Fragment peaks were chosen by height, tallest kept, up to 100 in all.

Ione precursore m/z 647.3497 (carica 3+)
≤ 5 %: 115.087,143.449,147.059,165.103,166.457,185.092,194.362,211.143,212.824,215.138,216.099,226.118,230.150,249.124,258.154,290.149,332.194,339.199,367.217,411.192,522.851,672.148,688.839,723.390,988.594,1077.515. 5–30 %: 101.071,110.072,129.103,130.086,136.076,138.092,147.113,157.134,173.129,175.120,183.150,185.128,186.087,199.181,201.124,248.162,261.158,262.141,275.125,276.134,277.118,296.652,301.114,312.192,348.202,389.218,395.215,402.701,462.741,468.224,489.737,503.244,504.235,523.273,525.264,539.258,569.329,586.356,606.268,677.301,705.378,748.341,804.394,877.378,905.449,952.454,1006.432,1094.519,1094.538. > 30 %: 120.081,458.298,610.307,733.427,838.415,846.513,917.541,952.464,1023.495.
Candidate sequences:
1. RTHQSLDNAALFQPITK (prob. 99%)
Mods: none
Molecular formula: C85H138N26O26
Explained intensity: 79%
Bonds covered: 14 of 16
Source protein: Acetolactate synthase (alsS, Q04789)
Protein positions: 120-136
Organism: Bacillus subtilis
Measured neutral mass: 1939.027 Da
Fragment ions: y1 147.113 | y2 248.162 | y4 458.298 | y5 586.356 | y6 733.427 | y6 2+ 367.217 | y7 846.513 | y8 917.541 | y9 988.594 | b2 258.154 | b3 395.215 | b4 523.273 | b4 2+ 262.141 | b5 610.307 | b6 723.390 | b7 838.415 | b8 952.464 | b9 1023.495 | b10 1094.538 | y1-H2O 129.103 | y1-NH3 130.086 | y2-H2O 230.150 | y5-NH3 569.329 | b5-H2O 2+ 296.652 | b6-H2O 705.378 | b8-NH3 2+ 468.224 | b9-H2O 2+ 503.244 | b10-NH3 1077.515 | b10-NH3 2+ 539.258 | AL-CO internal 157.134 | SL-CO internal 173.129 | PI-CO internal 183.150 | AL internal 185.128 | NA internal 186.087 | SL internal 201.124 | PI internal 211.143 | IT internal 215.138 | QS internal 216.099 | QP internal 226.118 | LF internal 261.158 | FQ internal 276.134 | DNA internal 301.114 | PIT internal 312.192 | LFQ internal 389.218 | immonium Q 101.071 | immonium H 110.072 | immonium F 120.081

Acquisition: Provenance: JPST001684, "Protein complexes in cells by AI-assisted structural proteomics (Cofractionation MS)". Derived from Bacillus subtilis subsp. subtilis str. 168. Recorded for this sample: strain: 168. Proteolytic enzyme: trypsin. The peptides were measured on Q Exactive.